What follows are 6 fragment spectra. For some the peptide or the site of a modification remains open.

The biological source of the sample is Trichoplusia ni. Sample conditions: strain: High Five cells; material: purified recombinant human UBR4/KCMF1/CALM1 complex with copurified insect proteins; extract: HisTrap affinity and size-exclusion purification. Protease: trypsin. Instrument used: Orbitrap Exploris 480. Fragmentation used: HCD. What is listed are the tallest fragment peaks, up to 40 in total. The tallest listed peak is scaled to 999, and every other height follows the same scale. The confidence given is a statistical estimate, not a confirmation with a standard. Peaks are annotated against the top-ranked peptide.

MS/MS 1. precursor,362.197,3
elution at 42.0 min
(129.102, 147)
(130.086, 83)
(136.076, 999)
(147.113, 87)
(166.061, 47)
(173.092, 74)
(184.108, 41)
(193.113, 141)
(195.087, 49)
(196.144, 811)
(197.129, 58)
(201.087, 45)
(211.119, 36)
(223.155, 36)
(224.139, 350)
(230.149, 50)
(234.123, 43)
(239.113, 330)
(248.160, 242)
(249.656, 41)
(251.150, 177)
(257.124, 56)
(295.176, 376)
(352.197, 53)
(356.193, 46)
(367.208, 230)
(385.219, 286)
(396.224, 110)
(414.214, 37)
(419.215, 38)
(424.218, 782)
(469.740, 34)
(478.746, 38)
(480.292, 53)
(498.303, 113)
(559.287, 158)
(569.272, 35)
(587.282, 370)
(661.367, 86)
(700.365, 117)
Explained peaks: 147.11 y(1) +K, 248.16 y(2) +T, 385.22 y(3) +H, 193.11 y(3)++, 498.30 y(4) +L, 249.66 y(4)++, 661.37 y(5) +Y, 424.22 b(4), 587.28 b(5) +Y, 700.37 b(6) +L, 419.22 b(7)++ +H, 469.74 b(8)++ +T, 129.10 y(1)-H2O, 130.09 y(1)-NH3, 230.15 y(2)-H2O, 367.21 y(3)-H2O, 184.11 y(3)-H2O++, 480.29 y(4)-H2O, 224.14 b(2)-H2O, 295.18 b(3)-H2O, 569.27 b(5)-H2O, 396.22 a(4), 559.29 a(5), 356.19 parent-H2O+++, 211.12 internal HT-CO, 223.16 internal LH-CO, 239.11 internal HT, 251.15 internal LH, 352.20 internal LHT, 414.21 internal YLH, 136.08 imm. Y
Possible peptides: {"QIAE[Dehydrated]YLHTK": "80%", "anything else": "20%"}

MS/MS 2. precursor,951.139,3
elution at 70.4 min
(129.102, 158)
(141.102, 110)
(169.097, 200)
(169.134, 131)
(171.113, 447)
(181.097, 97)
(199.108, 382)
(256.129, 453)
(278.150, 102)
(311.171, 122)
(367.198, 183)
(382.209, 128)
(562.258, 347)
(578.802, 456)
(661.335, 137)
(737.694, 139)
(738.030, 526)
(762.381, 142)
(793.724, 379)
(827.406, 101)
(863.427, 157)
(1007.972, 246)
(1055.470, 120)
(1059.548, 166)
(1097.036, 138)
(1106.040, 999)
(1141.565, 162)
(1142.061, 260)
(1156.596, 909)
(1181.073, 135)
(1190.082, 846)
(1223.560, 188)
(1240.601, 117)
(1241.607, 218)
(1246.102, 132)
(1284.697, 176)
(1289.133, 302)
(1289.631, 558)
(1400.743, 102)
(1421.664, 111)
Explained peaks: 562.26 y(5), 661.34 y(6) +V, 762.38 y(7) +T, 863.43 y(8) +T, 1059.55 y(10) +PV, 1156.60 y(11) +P, 578.80 y(11)++, 1284.70 y(12) +K, 1007.97 y(19)++, 1106.04 y(21)++ +PV, 1141.57 y(22)++ +A, 1190.08 y(23)++ +P, 1240.60 y(24)++ +T, 1289.13 y(25)++ +P, 129.10 y(1)-H2O, 1097.04 y(21)-H2O++, 1181.07 y(23)-H2O++, 256.13 b(3)-H2O, 141.10 internal PA-CO, 169.10 internal PA, 171.11 internal PT-CO, 181.10 internal PT-H2O, 199.11 internal PT, 367.20 internal PTPA, 1142.06 y(22)++ isotope, 1289.63 y(25)++ isotope
Possible peptides: {"SSVPTPAPVN[Deamidated]ASNNNDKPPVTTVGWGDK at M+1": "25%", "SSVPTPAPVNASNN[Deamidated]NDKPPVTTVGWGDK at M+1": "25%", "SSVPTPAPVNASN[Deamidated]NNDKPPVTTVGWGDK at M+1": "25%", "SSVPTPAPVNASNNN[Deamidated]DKPPVTTVGWGDK at M+1": "15%"}
Protein match: E3 SUMO-protein ligase RanBP2-like (LOC113492734, A0A7E5VD10); Taxon: Trichoplusia ni

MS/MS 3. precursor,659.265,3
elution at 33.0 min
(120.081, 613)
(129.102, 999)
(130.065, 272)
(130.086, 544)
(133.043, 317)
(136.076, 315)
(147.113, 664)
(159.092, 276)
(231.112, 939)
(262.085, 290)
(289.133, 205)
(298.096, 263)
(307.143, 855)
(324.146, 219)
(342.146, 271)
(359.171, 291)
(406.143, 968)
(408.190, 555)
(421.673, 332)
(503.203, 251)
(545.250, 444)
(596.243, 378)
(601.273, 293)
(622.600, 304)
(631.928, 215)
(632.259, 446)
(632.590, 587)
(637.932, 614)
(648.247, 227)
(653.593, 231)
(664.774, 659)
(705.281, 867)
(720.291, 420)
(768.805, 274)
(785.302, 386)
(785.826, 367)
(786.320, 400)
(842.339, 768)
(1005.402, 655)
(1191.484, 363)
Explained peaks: 147.11 y(1) +K, 307.14 y(2) +C[Carbamidomethyl], 408.19 y(3) +T, 545.25 y(4) +H, 705.28 y(5) +C[Carbamidomethyl], 842.34 y(6) +H, 421.67 y(6)++, 1005.40 y(7) +Y, 503.20 y(7)++, 1191.48 y(8) +W, 596.24 y(8)++, 664.77 y(9)++ +H, 785.83 y(11)++ +NQ, 406.14 b(3) +[Glu->pyro-Glu]-EFM[Oxidation], 648.25 b(5) +NQ, 785.30 b(6) +H, 129.10 y(1)-H2O, 130.09 y(1)-NH3, 289.13 y(2)-H2O, 720.29 y(10)-NH3++, 342.15 b(3)-CH4SO, 231.11 a(2), 637.93 parent-CH4SO+++, 653.59 parent-NH3+++, 262.09 internal M[Oxidation]N, 298.10 internal HC[Carbamidomethyl], 324.15 internal HW, 120.08 imm. F, 133.04 imm. C(cam), 136.08 imm. Y, 159.09 imm. W
Possible peptides: {"[Glu->pyro-Glu]-EFM[Oxidation]NQHWYHC[Carbamidomethyl]HTC[Carbamidomethyl]K": "75%", "anything else": "25%"}

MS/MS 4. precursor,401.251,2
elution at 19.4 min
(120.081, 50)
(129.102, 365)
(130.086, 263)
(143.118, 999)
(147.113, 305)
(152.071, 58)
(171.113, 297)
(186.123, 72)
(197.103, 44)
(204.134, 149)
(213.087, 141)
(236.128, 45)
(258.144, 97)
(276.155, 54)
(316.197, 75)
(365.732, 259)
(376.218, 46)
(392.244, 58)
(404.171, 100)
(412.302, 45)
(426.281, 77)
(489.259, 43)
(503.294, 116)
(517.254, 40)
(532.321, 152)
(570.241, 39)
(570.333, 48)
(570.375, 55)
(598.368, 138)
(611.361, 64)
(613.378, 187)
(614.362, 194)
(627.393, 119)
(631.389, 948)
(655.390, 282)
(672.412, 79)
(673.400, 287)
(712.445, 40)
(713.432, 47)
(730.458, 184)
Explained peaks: 147.11 y(1) +K, 204.13 y(2) +G, 376.22 y(4) +AT, 532.32 y(5) +R, 631.39 y(6) +V, 316.20 y(6)++, 730.46 y(7) +V, 365.73 y(7)++, 171.11 b(2) +AV, 426.28 b(4) +VR, 598.37 b(6) +AT, 655.39 b(7) +G, 129.10 y(1)-H2O, 130.09 y(1)-NH3, 186.12 y(2)-H2O, 613.38 y(6)-H2O, 614.36 y(6)-NH3, 712.45 y(7)-H2O, 713.43 y(7)-NH3, 143.12 a(2), 570.38 a(6), 627.39 a(7), 392.24 parent-H2O++
Possible peptides: {"AVVRATGK": "99%"}
Protein match: Brain tumor protein-like (LOC113508404, A0A7E5X1Z5); Taxon: Trichoplusia ni

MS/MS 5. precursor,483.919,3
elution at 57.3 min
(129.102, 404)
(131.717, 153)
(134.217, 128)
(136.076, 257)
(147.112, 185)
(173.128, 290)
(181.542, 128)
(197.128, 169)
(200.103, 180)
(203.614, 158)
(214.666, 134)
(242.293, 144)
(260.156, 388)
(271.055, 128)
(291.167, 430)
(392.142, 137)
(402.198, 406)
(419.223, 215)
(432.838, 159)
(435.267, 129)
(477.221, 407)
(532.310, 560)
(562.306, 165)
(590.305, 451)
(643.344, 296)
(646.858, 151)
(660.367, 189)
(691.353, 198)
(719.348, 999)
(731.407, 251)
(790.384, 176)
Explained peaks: 147.11 y(1) +K, 291.17 y(3) +GS, 419.22 y(4) +Q, 532.31 y(5) +I, 660.37 y(6) +Q, 731.41 y(7) +A, 646.86 y(11)++, 477.22 b(4), 590.31 b(5) +L, 719.35 b(6) +E, 790.38 b(7) +A, 129.10 y(1)-H2O, 402.20 y(4)-NH3, 643.34 y(6)-NH3, 562.31 a(5), 691.35 a(6), 200.10 internal AQ, 136.08 imm. Y
Possible peptides: {"[Carbamyl]-GGRYLEAQIQGSK": "85%", "anything else": "15%"}
Protein match: Cytokine-like nuclear factor N-PAC (LOC113502935, A0A7E5WIG1); Taxon: Trichoplusia ni

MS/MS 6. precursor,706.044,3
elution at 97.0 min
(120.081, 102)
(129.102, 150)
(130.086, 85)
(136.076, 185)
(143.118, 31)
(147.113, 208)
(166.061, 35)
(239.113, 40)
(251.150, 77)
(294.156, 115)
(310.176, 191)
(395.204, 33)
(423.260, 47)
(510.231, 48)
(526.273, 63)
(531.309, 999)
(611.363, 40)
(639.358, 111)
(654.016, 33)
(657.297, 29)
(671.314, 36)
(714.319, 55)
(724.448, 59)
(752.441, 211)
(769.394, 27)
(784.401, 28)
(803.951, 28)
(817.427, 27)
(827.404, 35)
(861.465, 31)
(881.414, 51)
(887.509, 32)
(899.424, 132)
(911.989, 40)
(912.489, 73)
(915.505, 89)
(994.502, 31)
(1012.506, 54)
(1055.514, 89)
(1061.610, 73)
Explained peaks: 147.11 y(1) +K, 310.18 y(2) +Y, 423.26 y(3) +L, 1061.61 y(9), 531.31 y(9)++, 803.95 y(14)++, 861.47 y(15)++ +D, 911.99 y(16)++ +T, 654.02 y(17)+++ +H, 294.16 b(2) +[Carbamyl]-IH, 395.20 b(3) +T, 510.23 b(4) +D, 657.30 b(5) +F, 714.32 b(6) +G, 827.40 b(7) +I, 1055.51 b(9) +ID, 130.09 y(1)-NH3, 129.10 a(1), 239.11 internal HT, 526.27 internal PRSGQ, 639.36 internal PRSGQI, 120.08 imm. F, 136.08 imm. Y, 912.49 y(16)++ isotope
Possible peptides: {"[Carbamyl]-IHTDFGIIDPRSGQILYK": "85%", "anything else": "15%"}
Protein match: Protein 4.1 homolog isoform X1 (LOC113494423, A0A7E5VJS5); Taxon: Trichoplusia ni